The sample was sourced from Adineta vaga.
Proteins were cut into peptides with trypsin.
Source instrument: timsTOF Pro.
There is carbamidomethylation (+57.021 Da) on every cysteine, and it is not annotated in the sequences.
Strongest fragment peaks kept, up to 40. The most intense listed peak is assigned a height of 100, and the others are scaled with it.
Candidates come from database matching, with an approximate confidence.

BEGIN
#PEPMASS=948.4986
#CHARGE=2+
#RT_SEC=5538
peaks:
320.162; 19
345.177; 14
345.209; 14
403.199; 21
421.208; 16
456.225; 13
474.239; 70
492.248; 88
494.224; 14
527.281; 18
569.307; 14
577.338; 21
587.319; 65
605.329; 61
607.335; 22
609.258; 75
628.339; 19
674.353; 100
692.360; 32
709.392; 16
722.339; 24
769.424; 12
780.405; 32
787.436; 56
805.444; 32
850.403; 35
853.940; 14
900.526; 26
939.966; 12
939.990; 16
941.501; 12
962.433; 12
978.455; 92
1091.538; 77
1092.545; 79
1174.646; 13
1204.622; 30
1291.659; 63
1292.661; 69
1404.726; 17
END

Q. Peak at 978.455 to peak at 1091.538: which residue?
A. The two peaks differ by 113.083; this matches leucine or isoleucine (L/I), residue mass 113.084.

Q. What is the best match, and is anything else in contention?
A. TATFAISILQQLDMESK
How sure: almost certain

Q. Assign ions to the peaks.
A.
* 674.353 = b7-H2O
* 978.455 = y8
* 492.248 = b5
* 1092.545 = y9 13C
* 1091.538 = y9
* 609.258 = y5
* 474.239 = b5-H2O
* 1292.661 = y11 13C
* 587.319 = b6-H2O
* 1291.659 = y11
* 605.329 = b6
* 787.436 = b8-H2O
* 850.403 = y7
* 692.360 = b7
* 805.444 = b8
* 1204.622 = y10
* 900.526 = b9-H2O
* 722.339 = y6
* 403.199 = b4-H2O
* 577.338 = a6
* 320.162 = int ATF
* 421.208 = b4
* 494.224 = y4
* 853.940 = y15-NH3²⁺
* 345.177 = y3-H2O
* 1174.646 = b11

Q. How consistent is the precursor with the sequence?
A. With a calculated m/z of 948.4928, the error comes to +6.1 ppm.

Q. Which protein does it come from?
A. RNA helicase (EDS130_LOCUS23447, A0A814TYV4, Adineta ricciae), residues 112 to 128 (other genes whose proteins hold it: 7).

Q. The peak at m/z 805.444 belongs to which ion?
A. The signal at m/z 805.444 corresponds to b8, namely the first 8 residues (TATFAISI), charge 1+.

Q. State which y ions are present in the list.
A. y4, y5, y6, y7, y8, y9, y10 and y11.